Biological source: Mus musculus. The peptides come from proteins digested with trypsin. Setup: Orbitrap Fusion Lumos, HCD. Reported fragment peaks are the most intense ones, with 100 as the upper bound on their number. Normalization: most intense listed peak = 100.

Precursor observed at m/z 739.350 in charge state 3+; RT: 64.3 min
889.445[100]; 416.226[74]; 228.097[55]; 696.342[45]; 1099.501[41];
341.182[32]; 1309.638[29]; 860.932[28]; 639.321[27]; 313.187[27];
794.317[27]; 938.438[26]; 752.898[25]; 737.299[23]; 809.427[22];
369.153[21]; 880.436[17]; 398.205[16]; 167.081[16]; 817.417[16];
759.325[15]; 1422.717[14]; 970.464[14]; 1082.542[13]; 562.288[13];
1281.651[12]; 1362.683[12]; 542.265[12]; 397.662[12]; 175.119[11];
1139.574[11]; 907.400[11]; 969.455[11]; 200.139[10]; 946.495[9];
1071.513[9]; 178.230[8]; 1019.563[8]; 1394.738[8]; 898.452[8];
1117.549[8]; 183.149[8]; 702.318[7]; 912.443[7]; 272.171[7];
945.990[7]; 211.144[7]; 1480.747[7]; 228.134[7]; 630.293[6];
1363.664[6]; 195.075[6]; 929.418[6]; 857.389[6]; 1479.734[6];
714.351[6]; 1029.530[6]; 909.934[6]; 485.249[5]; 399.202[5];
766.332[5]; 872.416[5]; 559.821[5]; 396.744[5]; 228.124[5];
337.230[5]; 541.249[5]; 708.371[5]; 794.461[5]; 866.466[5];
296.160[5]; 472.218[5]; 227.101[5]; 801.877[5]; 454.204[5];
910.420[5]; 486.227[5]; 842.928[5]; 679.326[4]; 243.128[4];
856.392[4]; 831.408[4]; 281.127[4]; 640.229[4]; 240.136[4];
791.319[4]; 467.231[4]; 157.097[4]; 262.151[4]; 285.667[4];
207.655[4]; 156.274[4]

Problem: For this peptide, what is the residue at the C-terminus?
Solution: Arginine (R)

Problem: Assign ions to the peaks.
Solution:
| m/z | ion |
|---|---|
| 889.445 | y(18)-H3PO4²⁺ |
| 416.226 | y(4) |
| 228.097 | b(2) |
| 696.342 | y(8)-H3PO4 |
| 1099.501 | b(10) |
| 341.182 | b(3) |
| 1309.638 | b(12) |
| 860.932 | y(17)-H3PO4²⁺ |
| 639.321 | y(7)-H3PO4 |
| 313.187 | a(3) |
| 794.317 | y(8) |
| 938.438 | y(18)²⁺ |
| 752.898 | y(15)-H3PO4²⁺ |
| 737.299 | y(7) |
| 809.427 | y(9)-H3PO4 |
| 369.153 | y(7)²⁺ |
| 398.205 | b(4) |
| 817.417 | b(16)²⁺ |
| 1422.717 | b(13) |
| 970.464 | b(9) |
| 1281.651 | a(12) |
| 542.265 | y(6)-H3PO4 |
| 397.662 | y(8)²⁺ |
| 175.119 | y(1) |
| 907.400 | y(9) |
| 200.139 | int(NL-CO) |
| 946.495 | y(19)-H3PO4²⁺+i |
| 1071.513 | a(10) |
| 1019.563 | y(11)-H3PO4 |
| 1117.549 | y(11) |
| 183.149 | int(PL-CO) |
| 945.990 | y(19)-H3PO4²⁺ |
| 211.144 | int(PL) |
| 1480.747 | b(14)+i |
| 228.134 | int(NL) |
| 929.418 | y(18)-H2O²⁺ |
| 857.389 | y(16)-H2O²⁺ |
| 1479.734 | b(14) |
| 909.934 | y(17)²⁺ |
| 485.249 | y(5)-H3PO4 |
| 399.202 | y(4)-NH3 |
| 541.249 | b(10)-H2O²⁺ |
| 227.101 | int(EP) |
| 801.877 | y(15)²⁺ |
| 454.204 | y(9)²⁺ |
| 243.128 | y(5)-H3PO4²⁺ |
| 467.231 | b(5)-H2O |
| 262.151 | y(2) |

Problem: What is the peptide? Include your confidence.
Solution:
1. [Acetyl]-ANLGSEAEREPLLGPGS[Phospho]PGSR, probability 99%